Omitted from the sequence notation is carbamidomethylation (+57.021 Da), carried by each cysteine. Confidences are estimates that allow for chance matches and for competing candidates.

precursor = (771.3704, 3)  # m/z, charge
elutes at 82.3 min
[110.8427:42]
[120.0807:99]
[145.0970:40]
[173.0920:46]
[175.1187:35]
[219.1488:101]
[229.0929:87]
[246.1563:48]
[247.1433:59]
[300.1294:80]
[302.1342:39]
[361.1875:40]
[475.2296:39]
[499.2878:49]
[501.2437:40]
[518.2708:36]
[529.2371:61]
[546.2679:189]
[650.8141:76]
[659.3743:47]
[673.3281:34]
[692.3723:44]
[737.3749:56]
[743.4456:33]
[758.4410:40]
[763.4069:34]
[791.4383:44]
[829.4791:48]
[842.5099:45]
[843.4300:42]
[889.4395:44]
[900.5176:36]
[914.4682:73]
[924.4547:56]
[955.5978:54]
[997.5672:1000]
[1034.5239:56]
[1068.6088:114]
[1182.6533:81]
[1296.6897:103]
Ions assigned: nothing assigned
Interpretation: no reliable match

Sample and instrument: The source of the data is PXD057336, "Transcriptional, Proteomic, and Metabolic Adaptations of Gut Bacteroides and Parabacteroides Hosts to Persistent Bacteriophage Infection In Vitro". Enzyme used for proteolysis: trypsin. Instrument = Orbitrap Exploris 480; fragmentation = HCD.